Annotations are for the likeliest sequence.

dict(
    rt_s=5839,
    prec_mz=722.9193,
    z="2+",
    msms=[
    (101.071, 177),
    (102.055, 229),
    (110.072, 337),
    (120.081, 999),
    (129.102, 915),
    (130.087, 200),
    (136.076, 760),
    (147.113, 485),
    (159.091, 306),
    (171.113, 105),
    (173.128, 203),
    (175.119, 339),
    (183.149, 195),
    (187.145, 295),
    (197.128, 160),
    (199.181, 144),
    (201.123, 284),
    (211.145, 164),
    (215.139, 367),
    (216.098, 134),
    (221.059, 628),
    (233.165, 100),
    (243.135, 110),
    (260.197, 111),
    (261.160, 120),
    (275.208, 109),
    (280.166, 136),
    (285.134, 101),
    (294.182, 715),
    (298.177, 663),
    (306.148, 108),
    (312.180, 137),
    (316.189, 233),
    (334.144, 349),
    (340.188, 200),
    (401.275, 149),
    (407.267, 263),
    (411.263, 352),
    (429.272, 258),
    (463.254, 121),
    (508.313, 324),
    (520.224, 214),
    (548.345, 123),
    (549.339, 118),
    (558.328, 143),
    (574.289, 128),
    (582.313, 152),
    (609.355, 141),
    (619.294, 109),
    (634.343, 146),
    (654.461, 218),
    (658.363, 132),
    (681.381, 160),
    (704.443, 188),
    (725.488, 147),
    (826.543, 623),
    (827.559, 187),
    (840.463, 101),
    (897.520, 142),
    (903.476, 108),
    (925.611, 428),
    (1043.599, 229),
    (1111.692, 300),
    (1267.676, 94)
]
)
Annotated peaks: 147.11 -> y1 +K, 260.20 -> y2 +L, 654.46 -> y6, 725.49 -> y7 +A, 826.54 -> y8 +T, 925.61 -> y9 +V, 1111.69 -> y10 +W, 221.06 -> b2 +M(+31.99)G, 334.14 -> b3 +L, 520.22 -> b4 +W, 619.29 -> b5 +V, 129.10 -> y1-H2O, 130.09 -> y1-NH3, 306.15 -> a3, 159.09 -> imm(W)
Proposed sequence: M(+31.99)GLWVTAPIALLK
Estimated confidence: likely

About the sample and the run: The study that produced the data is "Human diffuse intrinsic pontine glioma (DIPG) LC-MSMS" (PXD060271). The sample analysed here came from Homo sapiens. The study examines how H3.3K27M oncohistones drive CREB5/ID1 expression to sustain stem-like states in diffuse intrinsic pontine glioma (DIPG) cells, and how CREB5 works with the chromatin remodeler BRG1. This dataset is an anti-Flag immunoprecipitation mass spectrometry experiment in DIPG cells, comparing a Flag-tagged bait with an empty vector control. Digest: trypsin. MS2 spectra: HCD, acquired on Q Exactive HF.